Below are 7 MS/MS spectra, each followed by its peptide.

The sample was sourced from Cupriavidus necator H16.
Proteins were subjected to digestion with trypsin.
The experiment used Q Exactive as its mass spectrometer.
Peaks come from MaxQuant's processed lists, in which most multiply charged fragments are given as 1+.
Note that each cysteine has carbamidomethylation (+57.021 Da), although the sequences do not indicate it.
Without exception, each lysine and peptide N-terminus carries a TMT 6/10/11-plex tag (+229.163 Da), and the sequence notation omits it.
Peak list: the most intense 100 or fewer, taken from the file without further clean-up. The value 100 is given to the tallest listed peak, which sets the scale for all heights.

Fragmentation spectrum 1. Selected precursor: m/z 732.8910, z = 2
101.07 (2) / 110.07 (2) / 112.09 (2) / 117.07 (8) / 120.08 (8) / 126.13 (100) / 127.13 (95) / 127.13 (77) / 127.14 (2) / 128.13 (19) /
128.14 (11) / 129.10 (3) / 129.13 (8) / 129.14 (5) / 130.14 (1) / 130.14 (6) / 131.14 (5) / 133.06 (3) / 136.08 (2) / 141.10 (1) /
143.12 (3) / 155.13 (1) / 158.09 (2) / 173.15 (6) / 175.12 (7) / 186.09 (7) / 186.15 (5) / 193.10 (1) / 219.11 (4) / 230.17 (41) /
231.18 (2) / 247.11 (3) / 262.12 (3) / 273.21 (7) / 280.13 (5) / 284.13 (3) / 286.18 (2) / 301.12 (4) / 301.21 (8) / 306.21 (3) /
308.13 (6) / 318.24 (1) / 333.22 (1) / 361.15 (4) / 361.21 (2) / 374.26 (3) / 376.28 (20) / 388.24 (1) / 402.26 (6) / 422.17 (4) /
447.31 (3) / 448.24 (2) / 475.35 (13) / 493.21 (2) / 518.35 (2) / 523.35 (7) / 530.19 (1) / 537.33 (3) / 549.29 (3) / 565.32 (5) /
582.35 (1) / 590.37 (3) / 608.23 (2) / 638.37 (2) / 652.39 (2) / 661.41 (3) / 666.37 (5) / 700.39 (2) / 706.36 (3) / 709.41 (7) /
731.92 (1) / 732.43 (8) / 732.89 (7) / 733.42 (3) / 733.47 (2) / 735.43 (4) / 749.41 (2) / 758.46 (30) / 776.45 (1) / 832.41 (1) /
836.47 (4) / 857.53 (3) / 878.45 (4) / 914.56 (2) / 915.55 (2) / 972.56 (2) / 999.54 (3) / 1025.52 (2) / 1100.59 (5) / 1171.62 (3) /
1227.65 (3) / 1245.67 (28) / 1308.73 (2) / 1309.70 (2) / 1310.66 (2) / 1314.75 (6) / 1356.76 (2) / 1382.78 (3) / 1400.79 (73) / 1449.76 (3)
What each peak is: 126.13 = reporter, 127.13 = reporter, 127.13 = reporter, 230.17 = tag ion, 376.28 = y(1), 128.13 = reporter, 128.14 = reporter, 301.21 = b(1), 129.13 = reporter, 120.08 = Imm-F, 273.21 = a(1), 523.35 = y(2), 732.89 = precursor 2+, 402.26 = b(2), 130.14 = reporter, 1100.59 = y(7)-CH4SO, 131.14 = reporter, 129.14 = reporter, 565.32 = b(3), 666.37 = b(4), 836.47 = y(5)-CH4SO, 878.45 = b(6)-CH4SO, 735.43 = y(4)-CH4SO, 999.54 = y(6)-CH4SO, 374.26 = a(2), 537.33 = a(3), 231.18 = tag ion iso1, 638.37 = a(4), 652.39 = y(3), 749.41 = b(5)-CH4SO, 136.08 = Imm-Y, 1025.52 = b(7)-CH4SO, 127.14 = reporter, 130.14 = reporter
Top hit: ATYTM[+15.9949]EFK 0.99
Calculated mass: 1463.7736 Da
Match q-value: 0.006

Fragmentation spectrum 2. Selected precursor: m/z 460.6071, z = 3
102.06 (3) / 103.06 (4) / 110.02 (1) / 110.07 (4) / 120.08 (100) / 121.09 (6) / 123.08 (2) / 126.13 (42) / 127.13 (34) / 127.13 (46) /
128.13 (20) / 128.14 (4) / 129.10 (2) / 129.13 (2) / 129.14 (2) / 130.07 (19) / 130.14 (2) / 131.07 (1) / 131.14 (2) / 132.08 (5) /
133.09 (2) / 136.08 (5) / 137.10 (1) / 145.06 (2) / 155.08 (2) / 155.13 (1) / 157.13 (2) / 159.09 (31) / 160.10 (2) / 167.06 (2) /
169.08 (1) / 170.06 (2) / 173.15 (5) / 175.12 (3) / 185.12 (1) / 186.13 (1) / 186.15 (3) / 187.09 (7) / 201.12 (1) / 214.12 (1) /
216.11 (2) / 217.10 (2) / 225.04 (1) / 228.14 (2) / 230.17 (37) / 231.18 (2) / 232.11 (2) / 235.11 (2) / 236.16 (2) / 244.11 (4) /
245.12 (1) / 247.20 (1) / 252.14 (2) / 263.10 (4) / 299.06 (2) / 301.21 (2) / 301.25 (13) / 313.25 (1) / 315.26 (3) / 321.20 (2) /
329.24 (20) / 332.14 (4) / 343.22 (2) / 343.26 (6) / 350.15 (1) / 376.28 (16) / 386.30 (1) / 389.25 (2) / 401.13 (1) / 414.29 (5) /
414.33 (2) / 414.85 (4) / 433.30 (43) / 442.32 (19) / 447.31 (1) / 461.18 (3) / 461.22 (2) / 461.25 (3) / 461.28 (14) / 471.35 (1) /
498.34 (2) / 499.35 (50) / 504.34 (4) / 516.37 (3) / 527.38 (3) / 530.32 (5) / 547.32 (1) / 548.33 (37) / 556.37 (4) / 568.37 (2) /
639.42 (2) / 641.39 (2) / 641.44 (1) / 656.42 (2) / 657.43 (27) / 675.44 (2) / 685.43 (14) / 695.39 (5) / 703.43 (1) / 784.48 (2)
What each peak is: 120.08 = Imm-F, 499.35 = b(3), 127.13 = reporter, 433.30 = y(2), 126.13 = reporter, 548.33 = y(3), 230.17 = tag ion, 127.13 = reporter, 159.09 = Imm-W, 657.43 = a(4), 329.24 = b(1), 128.13 = reporter, 442.32 = b(2), 376.28 = y(1), 685.43 = b(4), 301.25 = a(1), 121.09 = Imm-F iso1, 530.32 = y(3)-H2O, 695.39 = y(4), 128.14 = reporter, 263.10 = int(FD), 235.11 = int(FD-CO), 129.13 = reporter, 160.10 = Imm-W iso1, 414.33 = a(2), 231.18 = tag ion iso1, 131.14 = reporter, 129.14 = reporter, 130.14 = reporter, 471.35 = a(3)
Top hit: VLGWFDGK 0.99
Calculated mass: 1378.8015 Da
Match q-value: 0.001

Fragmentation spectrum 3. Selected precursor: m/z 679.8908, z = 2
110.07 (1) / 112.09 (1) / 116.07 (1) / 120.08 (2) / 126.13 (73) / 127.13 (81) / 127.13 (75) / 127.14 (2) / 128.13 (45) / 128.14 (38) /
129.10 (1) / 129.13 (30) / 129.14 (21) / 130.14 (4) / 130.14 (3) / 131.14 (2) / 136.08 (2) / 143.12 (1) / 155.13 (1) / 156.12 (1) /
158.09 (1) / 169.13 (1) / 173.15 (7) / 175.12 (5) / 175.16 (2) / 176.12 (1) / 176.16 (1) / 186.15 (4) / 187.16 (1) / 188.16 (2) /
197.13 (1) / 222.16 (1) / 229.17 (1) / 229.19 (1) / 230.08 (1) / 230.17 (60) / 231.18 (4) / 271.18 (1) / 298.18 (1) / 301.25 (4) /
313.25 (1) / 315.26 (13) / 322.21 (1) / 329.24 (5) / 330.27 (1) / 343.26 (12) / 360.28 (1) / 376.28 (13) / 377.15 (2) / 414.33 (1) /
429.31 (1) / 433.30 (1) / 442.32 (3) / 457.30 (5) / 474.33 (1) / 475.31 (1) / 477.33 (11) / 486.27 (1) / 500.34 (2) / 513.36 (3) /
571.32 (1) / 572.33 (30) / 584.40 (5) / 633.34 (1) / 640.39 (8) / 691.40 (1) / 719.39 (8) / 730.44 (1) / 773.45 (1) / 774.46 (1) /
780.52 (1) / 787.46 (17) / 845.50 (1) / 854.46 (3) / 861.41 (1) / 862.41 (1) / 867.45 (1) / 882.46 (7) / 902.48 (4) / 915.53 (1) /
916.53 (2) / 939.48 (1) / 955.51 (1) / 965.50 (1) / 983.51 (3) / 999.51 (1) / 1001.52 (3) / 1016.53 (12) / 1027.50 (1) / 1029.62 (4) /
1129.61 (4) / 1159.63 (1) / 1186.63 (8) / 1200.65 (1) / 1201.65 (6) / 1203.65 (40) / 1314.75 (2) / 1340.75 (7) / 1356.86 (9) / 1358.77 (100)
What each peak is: 1358.77 = precursor, 127.13 = reporter, 127.13 = reporter, 126.13 = reporter, 230.17 = tag ion, 128.13 = reporter, 128.14 = reporter, 129.13 = reporter, 572.33 = b(3), 129.14 = reporter, 787.46 = y(4), 315.26 = a(1), 376.28 = y(1), 1016.53 = y(6), 343.26 = b(1), 477.33 = y(2), 719.39 = b(4), 640.39 = y(3), 882.46 = b(5), 457.30 = b(2), 130.14 = reporter, 231.18 = tag ion iso1, 902.48 = y(5), 983.51 = b(6), 854.46 = a(5), 130.14 = reporter, 136.08 = Imm-Y, 120.08 = Imm-F, 127.14 = reporter, 377.15 = int(NDF), 131.14 = reporter, 691.40 = a(4), 955.51 = a(6), 999.51 = y(6)-NH3, 429.31 = a(2), 965.50 = b(6)-H2O
Top hit: INDFYTK 0.99
Calculated mass: 1357.7647 Da
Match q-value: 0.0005

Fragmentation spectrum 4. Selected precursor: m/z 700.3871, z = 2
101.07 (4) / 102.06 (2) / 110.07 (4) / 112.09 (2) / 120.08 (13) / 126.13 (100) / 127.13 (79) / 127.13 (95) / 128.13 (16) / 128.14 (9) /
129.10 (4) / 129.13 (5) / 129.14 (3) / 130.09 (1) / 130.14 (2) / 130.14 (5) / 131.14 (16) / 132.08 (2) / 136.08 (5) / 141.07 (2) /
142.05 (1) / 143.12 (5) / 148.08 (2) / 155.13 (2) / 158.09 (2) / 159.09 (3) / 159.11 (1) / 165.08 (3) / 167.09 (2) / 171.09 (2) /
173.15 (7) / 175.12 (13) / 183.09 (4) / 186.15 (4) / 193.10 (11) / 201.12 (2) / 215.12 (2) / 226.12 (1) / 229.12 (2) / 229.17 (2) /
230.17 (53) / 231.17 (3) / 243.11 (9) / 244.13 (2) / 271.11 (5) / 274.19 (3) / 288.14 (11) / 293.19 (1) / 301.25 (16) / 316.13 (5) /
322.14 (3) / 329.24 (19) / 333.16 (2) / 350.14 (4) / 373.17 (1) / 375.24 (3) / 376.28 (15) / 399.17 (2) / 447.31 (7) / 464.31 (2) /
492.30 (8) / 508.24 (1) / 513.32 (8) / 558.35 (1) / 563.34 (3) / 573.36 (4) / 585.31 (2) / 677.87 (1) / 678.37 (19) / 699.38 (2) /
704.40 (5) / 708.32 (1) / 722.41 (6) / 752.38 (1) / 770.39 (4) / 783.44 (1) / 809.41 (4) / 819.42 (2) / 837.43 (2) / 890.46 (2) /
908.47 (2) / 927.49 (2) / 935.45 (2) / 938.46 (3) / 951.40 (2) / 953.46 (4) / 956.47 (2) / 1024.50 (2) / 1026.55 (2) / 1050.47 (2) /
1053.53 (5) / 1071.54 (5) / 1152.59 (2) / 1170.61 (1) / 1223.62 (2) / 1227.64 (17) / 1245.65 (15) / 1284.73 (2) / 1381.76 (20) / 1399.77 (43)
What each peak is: 126.13 = reporter, 127.13 = reporter, 127.13 = reporter, 230.17 = tag ion, 1399.77 = precursor, 329.24 = b(1), 678.37 = b(4), 131.14 = reporter, 301.25 = a(1), 128.13 = reporter, 376.28 = y(1), 128.14 = reporter, 492.30 = b(2), 447.31 = y(2), 722.41 = y(4), 129.13 = reporter, 1053.53 = y(7)-H2O, 1071.54 = y(7), 704.40 = y(4)-H2O, 130.14 = reporter, 136.08 = Imm-Y, 101.07 = Imm-Q, 953.46 = b(6), 350.14 = int(YAD), 563.34 = b(3), 231.17 = tag ion iso1, 129.14 = reporter, 935.45 = b(6)-H2O, 890.46 = y(6)-H2O, 819.42 = y(5)-H2O, 837.43 = y(5), 464.31 = a(2), 908.47 = y(6), 130.14 = reporter, 1024.50 = b(7), 558.35 = y(3)-NH3
Top hit: VYADM[+15.9949]QAK 0.99
Calculated mass: 1398.7583 Da
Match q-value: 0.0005

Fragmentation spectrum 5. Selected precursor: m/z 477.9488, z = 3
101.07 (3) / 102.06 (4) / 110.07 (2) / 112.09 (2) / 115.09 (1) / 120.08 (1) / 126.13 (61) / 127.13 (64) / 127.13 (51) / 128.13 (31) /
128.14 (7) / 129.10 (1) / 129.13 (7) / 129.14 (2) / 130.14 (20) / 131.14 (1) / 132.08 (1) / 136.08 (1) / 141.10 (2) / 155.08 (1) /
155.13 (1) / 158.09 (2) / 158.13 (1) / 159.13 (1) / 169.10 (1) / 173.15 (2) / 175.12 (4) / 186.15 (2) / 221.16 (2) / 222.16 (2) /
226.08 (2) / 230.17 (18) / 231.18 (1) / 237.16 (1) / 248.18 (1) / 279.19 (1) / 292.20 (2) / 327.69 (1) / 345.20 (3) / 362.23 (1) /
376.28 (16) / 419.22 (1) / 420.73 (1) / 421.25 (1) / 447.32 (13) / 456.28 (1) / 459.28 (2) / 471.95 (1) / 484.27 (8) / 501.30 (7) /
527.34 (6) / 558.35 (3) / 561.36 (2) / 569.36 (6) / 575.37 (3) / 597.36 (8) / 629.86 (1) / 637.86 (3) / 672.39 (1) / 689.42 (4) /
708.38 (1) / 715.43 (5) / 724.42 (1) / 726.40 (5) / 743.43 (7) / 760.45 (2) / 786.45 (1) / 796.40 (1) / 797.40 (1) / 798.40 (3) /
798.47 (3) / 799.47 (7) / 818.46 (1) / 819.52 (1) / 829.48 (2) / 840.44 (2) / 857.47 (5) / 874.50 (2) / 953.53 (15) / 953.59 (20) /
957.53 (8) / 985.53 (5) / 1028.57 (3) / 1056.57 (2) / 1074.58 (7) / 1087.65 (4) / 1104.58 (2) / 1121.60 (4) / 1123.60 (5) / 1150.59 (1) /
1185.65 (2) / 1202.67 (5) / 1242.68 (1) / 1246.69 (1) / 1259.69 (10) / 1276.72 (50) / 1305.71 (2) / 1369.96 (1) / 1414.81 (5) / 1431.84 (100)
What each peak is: 1431.84 = precursor, 127.13 = reporter, 126.13 = reporter, 127.13 = reporter, 128.13 = reporter, 130.14 = reporter, 230.17 = tag ion, 376.28 = y(1), 447.32 = y(2), 484.27 = b(2)-NH3, 597.36 = b(3)-NH3, 957.53 = a(6), 501.30 = b(2), 128.14 = reporter, 743.43 = b(4), 129.13 = reporter, 985.53 = b(6), 726.40 = b(4)-NH3, 857.47 = b(5), 715.43 = a(4), 102.06 = Imm-E, 1087.65 = y(7), 689.42 = y(4), 558.35 = y(3)-NH3, 345.20 = b(1), 1028.57 = a(7), 575.37 = y(3), 101.07 = Imm-Q, 1056.57 = b(7), 129.14 = reporter, 840.44 = b(5)-NH3, 829.48 = a(5), 112.09 = Imm-R-NH3, 231.18 = tag ion iso1, 672.39 = y(4)-NH3, 420.73 = b(5)-NH3 2+, 131.14 = reporter, 471.95 = precursor-H2O 3+, 818.46 = y(5)
Top hit: DRIENQAK 0.99
Calculated mass: 1430.8247 Da
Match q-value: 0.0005

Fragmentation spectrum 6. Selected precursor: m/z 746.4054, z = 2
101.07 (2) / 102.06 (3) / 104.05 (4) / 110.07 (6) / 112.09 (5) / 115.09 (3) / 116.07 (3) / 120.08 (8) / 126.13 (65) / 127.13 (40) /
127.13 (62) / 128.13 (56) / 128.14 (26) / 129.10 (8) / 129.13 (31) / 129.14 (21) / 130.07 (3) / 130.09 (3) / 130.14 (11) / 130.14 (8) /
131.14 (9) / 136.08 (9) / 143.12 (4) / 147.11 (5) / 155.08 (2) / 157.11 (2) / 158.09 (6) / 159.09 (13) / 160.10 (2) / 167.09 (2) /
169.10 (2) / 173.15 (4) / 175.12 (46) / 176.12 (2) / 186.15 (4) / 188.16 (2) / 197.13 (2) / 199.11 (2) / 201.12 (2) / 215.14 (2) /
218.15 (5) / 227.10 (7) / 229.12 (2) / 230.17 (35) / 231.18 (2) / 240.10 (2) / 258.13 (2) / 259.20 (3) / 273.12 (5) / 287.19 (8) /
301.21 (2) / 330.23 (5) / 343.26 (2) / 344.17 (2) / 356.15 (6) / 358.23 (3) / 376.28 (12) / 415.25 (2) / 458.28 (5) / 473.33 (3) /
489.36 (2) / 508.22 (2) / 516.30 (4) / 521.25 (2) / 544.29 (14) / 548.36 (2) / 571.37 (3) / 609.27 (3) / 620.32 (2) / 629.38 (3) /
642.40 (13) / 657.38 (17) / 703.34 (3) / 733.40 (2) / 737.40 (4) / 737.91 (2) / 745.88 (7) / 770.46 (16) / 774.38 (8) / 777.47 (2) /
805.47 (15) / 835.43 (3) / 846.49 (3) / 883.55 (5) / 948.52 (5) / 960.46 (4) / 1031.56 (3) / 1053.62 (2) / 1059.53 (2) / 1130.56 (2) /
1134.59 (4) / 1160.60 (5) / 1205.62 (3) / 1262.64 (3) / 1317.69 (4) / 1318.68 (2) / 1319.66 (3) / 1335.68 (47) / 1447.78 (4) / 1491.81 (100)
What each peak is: 1491.81 = precursor, 126.13 = reporter, 127.13 = reporter, 128.13 = reporter, 175.12 = y(1), 127.13 = reporter, 230.17 = tag ion, 129.13 = reporter, 128.14 = reporter, 129.14 = reporter, 657.38 = b(5), 770.46 = b(6), 544.29 = b(4), 130.14 = reporter, 131.14 = reporter, 130.14 = reporter, 287.19 = b(1), 158.09 = y(1)-NH3, 273.12 = y(2)-NH3, 330.23 = a(2), 112.09 = Imm-R-NH3, 883.55 = b(7), 948.52 = y(8), 1317.69 = b(11), 737.40 = precursor-H2O 2+, 1134.59 = y(10), 104.05 = Imm-M, 516.30 = a(4), 102.06 = Imm-E, 358.23 = b(2), 1205.62 = y(11), 609.27 = y(5), 835.43 = y(7), 629.38 = a(5), 259.20 = a(1), 231.18 = tag ion iso1, 1053.62 = b(9)-H2O, 176.12 = y(1) iso1, 415.25 = b(3), 157.11 = y(1)-H2O, 508.22 = y(4)
Top hit: GAGEILLTSMDR 0.99
Calculated mass: 1490.7966 Da
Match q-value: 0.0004

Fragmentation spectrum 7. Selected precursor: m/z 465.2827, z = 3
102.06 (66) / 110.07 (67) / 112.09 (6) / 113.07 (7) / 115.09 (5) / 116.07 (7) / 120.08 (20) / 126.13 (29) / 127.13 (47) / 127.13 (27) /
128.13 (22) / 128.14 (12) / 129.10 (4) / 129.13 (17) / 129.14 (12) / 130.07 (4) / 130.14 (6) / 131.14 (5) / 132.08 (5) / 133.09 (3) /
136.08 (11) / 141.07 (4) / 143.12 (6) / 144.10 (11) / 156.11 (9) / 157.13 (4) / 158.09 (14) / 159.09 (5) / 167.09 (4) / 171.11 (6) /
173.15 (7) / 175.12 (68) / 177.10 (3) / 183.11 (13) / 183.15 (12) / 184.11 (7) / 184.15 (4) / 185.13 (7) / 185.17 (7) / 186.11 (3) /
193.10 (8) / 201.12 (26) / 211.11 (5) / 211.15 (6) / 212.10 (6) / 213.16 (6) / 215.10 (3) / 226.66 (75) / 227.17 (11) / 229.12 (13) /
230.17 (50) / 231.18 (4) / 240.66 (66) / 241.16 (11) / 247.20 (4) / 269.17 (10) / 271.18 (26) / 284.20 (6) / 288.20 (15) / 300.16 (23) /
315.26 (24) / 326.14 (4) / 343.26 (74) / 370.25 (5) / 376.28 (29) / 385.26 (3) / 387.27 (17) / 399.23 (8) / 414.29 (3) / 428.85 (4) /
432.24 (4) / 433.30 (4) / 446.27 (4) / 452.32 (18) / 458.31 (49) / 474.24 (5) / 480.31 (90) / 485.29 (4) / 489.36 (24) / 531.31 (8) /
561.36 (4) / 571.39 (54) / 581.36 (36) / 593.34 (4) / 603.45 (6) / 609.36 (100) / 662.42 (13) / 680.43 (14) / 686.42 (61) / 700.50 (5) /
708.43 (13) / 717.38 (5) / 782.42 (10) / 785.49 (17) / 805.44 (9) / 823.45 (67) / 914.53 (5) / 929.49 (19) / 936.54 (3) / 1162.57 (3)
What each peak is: 609.36 = b(3), 480.31 = b(2), 343.26 = b(1), 175.12 = y(1), 823.45 = b(5), 110.07 = Imm-H, 240.66 = b(2) 2+, 102.06 = Imm-E, 686.42 = y(6), 571.39 = y(5), 230.17 = tag ion, 458.31 = y(4), 127.13 = reporter, 581.36 = a(3), 126.13 = reporter, 127.13 = reporter, 201.12 = int(EV-CO), 271.18 = y(2)-NH3, 315.26 = a(1), 300.16 = int(DLA), 128.13 = reporter, 452.32 = a(2), 387.27 = y(3), 785.49 = y(7), 129.13 = reporter, 288.20 = y(2), 680.43 = a(4), 158.09 = y(1)-NH3, 229.12 = int(EV), 708.43 = b(4), 129.14 = reporter, 128.14 = reporter, 241.16 = b(2) 2+ iso1, 805.44 = b(5)-H2O, 399.23 = int(VDLA), 185.17 = int(VI-CO), 185.13 = int(LA), 112.09 = Imm-R-NH3, 284.20 = int(LAV), 143.12 = int(AV-CO), 171.11 = int(AV), 130.14 = reporter, 213.16 = int(VI), 131.14 = reporter, 914.53 = y(8), 211.11 = int(EV-H2O), 370.25 = y(3)-NH3, 231.18 = tag ion iso1, 157.13 = int(LA-CO), 936.54 = b(6), 215.10 = int(VD)
Top hit: LHEVDLAVIR 0.99
Calculated mass: 1392.8292 Da
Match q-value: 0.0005